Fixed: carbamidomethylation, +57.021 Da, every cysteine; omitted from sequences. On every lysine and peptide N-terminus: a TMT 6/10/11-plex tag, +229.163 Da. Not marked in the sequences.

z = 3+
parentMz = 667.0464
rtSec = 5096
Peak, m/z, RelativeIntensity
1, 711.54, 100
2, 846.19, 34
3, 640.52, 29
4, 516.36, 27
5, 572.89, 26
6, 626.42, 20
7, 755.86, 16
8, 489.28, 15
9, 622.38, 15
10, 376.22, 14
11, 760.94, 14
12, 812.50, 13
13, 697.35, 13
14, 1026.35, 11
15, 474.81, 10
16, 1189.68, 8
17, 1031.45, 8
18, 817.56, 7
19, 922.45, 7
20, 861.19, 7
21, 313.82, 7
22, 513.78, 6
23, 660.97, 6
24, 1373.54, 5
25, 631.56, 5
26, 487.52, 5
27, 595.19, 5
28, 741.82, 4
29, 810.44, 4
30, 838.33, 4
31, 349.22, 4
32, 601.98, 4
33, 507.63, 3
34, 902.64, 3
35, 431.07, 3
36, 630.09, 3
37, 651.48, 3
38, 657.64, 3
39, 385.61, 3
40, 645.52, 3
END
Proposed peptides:
1. YFLQGMGYIAHLK (confidence 99%)
Mods: only the fixed ones
Theoretical neutral mass: 1998.1167 Da
Precursor mass error: +0.4 ppm
Explained intensity: 30%
Backbone bonds with an ion: 7 of 12
Source protein: Protein NDRG4 (Ndrg4, Q8BTG7)
Protein positions: 281-293
Measured neutral mass: 1998.117 Da
Stretches of unproven order: Y1-G5, M6-G7
Interpreted peaks: y1 376.22, y2 489.28, y3 626.42, y3^2 313.82, y4 697.35, y4^2 349.22, y5 810.44, b5 838.33, b7 1026.35, b7^2 513.78, b8 1189.68, b8^2 595.19, b10 1373.54, b11^2 755.86, b12^2 812.50

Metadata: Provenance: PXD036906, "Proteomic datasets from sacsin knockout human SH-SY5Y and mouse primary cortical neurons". The material is from Mus musculus. The enzyme used for digestion was trypsin. MS2 fragmentation method: CID. Fragments were measured at unit resolution, so match them within 0.5 m/z.